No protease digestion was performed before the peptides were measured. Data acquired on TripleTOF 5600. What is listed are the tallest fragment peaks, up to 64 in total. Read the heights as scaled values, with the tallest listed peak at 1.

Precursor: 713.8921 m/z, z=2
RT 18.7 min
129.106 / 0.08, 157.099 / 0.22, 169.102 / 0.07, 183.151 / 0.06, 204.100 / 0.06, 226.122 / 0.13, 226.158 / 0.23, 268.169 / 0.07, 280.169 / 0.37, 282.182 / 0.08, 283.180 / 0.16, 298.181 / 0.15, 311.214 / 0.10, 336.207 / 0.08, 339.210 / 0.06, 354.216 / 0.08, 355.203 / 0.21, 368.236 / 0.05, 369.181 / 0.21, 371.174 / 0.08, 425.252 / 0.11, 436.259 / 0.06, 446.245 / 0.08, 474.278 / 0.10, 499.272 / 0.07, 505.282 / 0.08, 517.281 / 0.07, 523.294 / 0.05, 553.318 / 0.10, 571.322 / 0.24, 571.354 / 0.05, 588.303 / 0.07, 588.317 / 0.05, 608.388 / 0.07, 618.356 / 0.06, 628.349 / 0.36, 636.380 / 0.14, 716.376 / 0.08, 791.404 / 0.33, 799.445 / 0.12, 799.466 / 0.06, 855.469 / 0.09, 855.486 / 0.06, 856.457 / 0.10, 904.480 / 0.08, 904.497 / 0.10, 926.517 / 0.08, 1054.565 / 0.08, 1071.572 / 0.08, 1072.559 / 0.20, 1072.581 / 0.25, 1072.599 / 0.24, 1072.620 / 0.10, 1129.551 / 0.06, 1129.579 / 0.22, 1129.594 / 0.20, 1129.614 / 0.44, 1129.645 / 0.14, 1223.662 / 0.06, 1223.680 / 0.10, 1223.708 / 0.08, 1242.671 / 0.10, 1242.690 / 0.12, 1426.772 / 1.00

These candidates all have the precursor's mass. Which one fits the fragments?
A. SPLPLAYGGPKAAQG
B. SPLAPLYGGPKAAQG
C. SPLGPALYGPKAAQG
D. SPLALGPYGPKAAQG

It's C: SPLGPALYGPKAAQG. Looking at matched b and y ions, we get 10 for A, 10 for B, 16 for C and 12 for D.

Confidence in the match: 99%
Peaks accounted for: {"157.10": "a2", "204.10": "y2", "226.12": "GPA internal", "268.17": "PLG internal", "280.17": "b3-18", "282.18": "PAL internal", "283.18": "GPK internal", "298.18": "b3", "339.21": "LGPA internal", "354.22": "GPKA internal", "355.20": "b4", "368.24": "PKAA internal", "436.26": "PLGPA internal", "446.25": "YGPK internal", "474.28": "y5", "505.28": "b6-18", "523.29": "b6", "571.32": "y6", "608.39": "a7", "618.36": "b7-18", "628.35": "y7", "636.38": "b7", "791.40": "y8", "799.45": "b8", "856.46": "b9", "904.50": "y9", "1072.58": "y11", "1129.59": "y12", "1223.68": "b13", "1242.69": "y13", "1426.77": "prec"}